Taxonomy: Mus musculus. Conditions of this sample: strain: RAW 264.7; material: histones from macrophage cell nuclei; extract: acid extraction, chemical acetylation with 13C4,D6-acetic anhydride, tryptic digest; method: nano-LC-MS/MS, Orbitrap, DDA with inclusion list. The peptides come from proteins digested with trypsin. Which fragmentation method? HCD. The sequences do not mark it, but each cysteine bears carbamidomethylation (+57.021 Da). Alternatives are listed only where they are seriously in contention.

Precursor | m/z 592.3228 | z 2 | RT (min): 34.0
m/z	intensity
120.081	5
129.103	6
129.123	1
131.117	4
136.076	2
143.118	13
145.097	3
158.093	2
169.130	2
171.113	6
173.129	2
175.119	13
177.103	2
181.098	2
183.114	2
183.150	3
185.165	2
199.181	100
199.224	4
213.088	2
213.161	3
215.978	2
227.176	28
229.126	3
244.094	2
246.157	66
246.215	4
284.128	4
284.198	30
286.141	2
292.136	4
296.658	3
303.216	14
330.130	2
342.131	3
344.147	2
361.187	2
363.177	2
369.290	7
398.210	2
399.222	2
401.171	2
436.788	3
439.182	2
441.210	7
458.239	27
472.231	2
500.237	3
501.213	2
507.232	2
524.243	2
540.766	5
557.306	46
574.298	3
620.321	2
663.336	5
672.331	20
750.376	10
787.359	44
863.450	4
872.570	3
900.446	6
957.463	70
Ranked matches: {"LIGIDDVPDAR": 0.99}
Mods: none
Calculated monoisotopic mass: 1182.6245 Da
Precursor mass error: +5.6 ppm
Share of listed intensity explained: 78%
Bonds covered: 9 of 10
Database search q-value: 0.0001
Species: Mus musculus
Explained peaks: y1+ 175.12, y2+ 246.16, y3+ 361.19, y4+ 458.24, y5+ 557.31, y6+ 672.33, y7+ 787.36, y8+ 900.45, y9+ 957.46, b2+ 227.18, b3+ 284.20, y1-NH3+ 158.09, y4-NH3+ 441.21, a2+ 199.18, IG-CO internal 143.12, IG internal 171.11, PD internal 213.09, GID internal 286.14, DDV internal 330.13, IDD internal 344.15, IGID internal 399.22, GIDD internal 401.17